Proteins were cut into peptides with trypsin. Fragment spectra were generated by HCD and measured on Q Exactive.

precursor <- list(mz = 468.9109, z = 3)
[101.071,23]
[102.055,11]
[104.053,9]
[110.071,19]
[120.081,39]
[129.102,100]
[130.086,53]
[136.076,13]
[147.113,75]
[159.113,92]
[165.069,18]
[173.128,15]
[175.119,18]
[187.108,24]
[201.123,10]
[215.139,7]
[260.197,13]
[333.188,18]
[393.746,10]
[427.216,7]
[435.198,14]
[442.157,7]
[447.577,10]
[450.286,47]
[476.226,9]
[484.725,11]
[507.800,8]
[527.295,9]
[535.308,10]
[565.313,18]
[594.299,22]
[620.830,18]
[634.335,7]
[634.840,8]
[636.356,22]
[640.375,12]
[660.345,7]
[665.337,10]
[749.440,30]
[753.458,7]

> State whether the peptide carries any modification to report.
Yes, oxidation on M1.

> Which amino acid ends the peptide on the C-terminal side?
K (lysine).

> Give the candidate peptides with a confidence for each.
M(+15.99)QDDIREQLIK (confidence 0.99)

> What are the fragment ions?
101.071 = Q immonium, 102.055 = E immonium, 104.053 = M immonium, 129.102 = y_1-H2O, 130.086 = y_1-NH3, 147.113 = y_1, 260.197 = y_2, 393.746 = y_6²⁺, 442.157 = b_4-CH4SO, 447.577 = precursor-CH4SO³⁺, 450.286 = y_7²⁺, 507.800 = y_8²⁺, 527.295 = IREQ internal, 565.313 = y_9²⁺, 620.830 = y_10-NH3²⁺